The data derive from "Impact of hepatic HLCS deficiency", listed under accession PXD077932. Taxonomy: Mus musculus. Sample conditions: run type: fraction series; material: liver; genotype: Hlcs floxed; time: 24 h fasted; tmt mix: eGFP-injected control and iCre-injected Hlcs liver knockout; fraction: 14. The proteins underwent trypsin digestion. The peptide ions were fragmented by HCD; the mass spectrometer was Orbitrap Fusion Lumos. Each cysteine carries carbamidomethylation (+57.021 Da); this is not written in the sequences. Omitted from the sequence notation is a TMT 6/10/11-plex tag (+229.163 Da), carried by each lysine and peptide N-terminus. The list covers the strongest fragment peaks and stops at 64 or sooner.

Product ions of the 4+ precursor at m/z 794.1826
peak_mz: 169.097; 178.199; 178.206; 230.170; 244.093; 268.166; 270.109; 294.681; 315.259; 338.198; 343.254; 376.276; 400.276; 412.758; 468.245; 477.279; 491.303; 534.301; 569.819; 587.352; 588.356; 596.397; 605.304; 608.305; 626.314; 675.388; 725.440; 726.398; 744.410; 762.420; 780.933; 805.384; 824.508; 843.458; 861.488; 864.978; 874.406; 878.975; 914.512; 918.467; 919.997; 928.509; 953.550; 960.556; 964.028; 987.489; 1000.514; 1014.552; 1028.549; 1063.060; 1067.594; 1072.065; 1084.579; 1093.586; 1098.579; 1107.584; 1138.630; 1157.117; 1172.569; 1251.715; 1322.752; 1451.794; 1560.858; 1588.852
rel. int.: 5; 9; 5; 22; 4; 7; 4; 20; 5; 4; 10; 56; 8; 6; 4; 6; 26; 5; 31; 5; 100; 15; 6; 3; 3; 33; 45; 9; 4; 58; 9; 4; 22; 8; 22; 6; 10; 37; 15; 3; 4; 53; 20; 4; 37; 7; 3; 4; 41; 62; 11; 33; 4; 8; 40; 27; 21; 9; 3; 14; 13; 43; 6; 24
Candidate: IGPVEVENALAEHPAVAESAVVSSPDK (prob. 0.99)
Theoretical neutral mass: 3172.7022 Da
Protein: Acyl-coenzyme A synthetase ACSM1, mitochondrial (Acsm1, Q91VA0)
Annotation:
  376.28 y1
  491.30 y2
  588.36 y3
  294.68 y3++
  675.39 y4
  338.20 y4++
  762.42 y5
  861.49 y6
  960.56 y7
  343.25 b1
  400.28 b2
  596.40 b4
  725.44 b5
  824.51 b6
  953.55 b7
  1067.59 b8
  1138.63 b9
  1251.72 b10
  1322.75 b11
  1451.79 b12
  1588.85 b13
  843.46 b14++
  878.98 b15++
  928.51 b16++
  964.03 b17++
  1028.55 b18++
  1072.07 b19++
  1107.58 b20++
  1157.12 b21++
  744.41 y5-H2O
  920.00 b16-NH3++
  1063.06 b19-H2O++
  1098.58 b20-H2O++
  315.26 a1
  1560.86 a13
  169.10 int(PA)
  244.09 int(EN)
  268.17 int(PAV)
  468.25 int(PAVAE)
  230.17 cleaved tag